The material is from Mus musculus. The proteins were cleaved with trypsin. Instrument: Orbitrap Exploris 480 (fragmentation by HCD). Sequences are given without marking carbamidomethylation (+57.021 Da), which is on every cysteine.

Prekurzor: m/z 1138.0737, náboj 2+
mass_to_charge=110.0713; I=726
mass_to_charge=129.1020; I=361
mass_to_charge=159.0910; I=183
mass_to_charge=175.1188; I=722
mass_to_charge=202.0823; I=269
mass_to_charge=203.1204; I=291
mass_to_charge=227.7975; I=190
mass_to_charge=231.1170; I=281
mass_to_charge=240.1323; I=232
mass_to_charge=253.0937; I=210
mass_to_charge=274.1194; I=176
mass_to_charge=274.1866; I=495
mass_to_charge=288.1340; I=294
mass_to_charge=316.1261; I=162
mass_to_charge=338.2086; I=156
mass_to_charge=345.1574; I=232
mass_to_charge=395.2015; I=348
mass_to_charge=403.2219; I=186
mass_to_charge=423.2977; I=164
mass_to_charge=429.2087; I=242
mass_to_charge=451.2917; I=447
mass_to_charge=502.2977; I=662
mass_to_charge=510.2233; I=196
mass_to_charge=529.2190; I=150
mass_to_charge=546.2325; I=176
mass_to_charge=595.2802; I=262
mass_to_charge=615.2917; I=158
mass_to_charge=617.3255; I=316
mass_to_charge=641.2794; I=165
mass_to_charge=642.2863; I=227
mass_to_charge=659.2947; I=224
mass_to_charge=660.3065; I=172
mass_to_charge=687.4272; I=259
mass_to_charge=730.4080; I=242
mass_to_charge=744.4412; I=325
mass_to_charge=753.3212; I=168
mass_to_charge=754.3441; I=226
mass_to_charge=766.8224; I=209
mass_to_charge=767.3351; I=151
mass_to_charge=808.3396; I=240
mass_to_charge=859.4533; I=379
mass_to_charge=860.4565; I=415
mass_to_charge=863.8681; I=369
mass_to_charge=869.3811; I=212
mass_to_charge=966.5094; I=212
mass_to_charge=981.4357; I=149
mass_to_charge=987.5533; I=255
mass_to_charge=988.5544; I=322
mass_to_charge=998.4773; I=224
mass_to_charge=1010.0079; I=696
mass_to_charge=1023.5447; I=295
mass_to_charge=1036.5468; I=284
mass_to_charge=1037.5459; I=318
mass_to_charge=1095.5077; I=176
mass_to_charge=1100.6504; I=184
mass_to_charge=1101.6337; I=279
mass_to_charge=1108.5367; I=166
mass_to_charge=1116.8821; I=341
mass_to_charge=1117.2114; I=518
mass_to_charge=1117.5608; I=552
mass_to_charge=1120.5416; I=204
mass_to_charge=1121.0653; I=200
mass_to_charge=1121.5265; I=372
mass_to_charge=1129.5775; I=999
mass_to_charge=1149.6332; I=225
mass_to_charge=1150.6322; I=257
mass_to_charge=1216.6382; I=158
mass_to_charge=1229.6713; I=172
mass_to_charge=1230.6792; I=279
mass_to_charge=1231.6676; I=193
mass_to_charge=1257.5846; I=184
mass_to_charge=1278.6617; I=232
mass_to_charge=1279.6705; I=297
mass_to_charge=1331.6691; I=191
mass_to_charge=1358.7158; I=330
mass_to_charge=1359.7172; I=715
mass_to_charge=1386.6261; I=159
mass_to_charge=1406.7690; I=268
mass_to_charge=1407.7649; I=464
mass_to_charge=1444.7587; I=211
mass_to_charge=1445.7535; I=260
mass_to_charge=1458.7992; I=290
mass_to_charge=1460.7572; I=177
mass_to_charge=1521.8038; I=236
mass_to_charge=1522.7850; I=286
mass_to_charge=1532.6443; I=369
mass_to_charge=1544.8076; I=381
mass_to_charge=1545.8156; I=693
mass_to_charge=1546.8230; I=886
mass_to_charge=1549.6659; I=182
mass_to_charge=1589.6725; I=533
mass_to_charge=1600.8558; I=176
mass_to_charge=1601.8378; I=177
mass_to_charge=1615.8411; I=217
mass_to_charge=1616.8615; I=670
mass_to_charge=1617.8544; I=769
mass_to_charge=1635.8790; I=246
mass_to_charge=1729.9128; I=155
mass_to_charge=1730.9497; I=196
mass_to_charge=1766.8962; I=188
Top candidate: EKHDMLDKEISQLIAEGYR
Assignment confidence: 0.95
Molecular formula: C98H159N27O33S | Calculated monoisotopic mass: 2274.1314 Da | Precursor mass error: +0.6 ppm | Share of listed intensity explained: 25% | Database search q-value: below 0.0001 | Protein match: DNA repair protein SWI5 homolog (Swi5, Q8K3D3) | Neutral mass: 2274.133 Da | Residues whose order the peaks leave open: E1-H3, S11-I14, A15-Y18
Assignments: 110.0713 -> immonium H, 175.1188 -> y1, 240.1323 -> b2-H2O, 395.2015 -> b3, 510.2233 -> b4, 595.2802 -> y5, 641.2794 -> b5, 754.3441 -> b6, 869.3811 -> b7, 1036.5468 -> y9, 1037.5459 -> y9 isotope, 1129.5775 -> parent-NH3++, 1149.6332 -> y10, 1150.6322 -> y10 isotope, 1278.6617 -> y11, 1279.6705 -> y11 isotope, 1406.7690 -> y12, 1521.8038 -> y13, 1616.8615 -> y14-H2O, 1617.8544 -> y14-NH3
Apparently also in the isolation window: MVNSNLASVEELKEIDVEVR, 2+, precursor 1137.58. Ions: 231.1170 -> b2, 274.1866 -> y2, 345.1574 -> b3, 502.2977 -> y4, 546.2325 -> b5, 617.3255 -> y5, 730.4080 -> y6, 859.4533 -> y7, 1229.6713 -> y10, 1358.7158 -> y11, 1544.8076 -> y13